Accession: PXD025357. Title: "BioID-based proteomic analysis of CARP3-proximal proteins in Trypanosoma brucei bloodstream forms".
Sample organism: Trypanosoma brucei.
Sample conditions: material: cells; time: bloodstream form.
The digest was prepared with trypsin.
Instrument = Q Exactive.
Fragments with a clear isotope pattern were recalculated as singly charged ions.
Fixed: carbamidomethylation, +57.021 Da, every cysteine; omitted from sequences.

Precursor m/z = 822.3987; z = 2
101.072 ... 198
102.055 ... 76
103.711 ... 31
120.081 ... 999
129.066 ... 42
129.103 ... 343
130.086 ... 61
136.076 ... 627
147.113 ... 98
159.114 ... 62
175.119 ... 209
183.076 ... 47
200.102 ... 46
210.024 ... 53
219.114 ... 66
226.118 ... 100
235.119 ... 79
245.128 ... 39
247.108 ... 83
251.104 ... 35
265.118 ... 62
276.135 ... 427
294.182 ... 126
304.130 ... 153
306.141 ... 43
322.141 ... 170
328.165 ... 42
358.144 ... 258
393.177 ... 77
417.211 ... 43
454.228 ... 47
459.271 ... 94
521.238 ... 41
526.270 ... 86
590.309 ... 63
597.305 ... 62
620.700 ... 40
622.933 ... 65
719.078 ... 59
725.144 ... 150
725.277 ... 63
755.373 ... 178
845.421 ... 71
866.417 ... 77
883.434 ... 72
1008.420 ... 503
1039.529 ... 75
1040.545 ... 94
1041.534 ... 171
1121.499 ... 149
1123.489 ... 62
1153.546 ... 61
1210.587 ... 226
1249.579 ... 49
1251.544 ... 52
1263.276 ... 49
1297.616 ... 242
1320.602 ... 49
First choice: GAFASGGGGVQSAATMFK
Estimated confidence: confident, 99%
Formula: C71H110N20O23S
Mass error: +3.3 ppm
Precursor neutral mass: 1642.783 Da
Peak assignments:
- 147.113: y1
- 294.182: y2
- 526.270: y4
- 597.305: y5
- 755.373: y7
- 883.434: y8
- 1039.529: y10
- 1210.587: y13
- 1297.616: y14
- 129.066: b2
- 276.135: b3
- 129.103: y1-H2O
- 130.086: y1-NH3
- 866.417: y8-NH3
- 101.072: a2
- 304.130: internal ATM
- 120.081: immonium F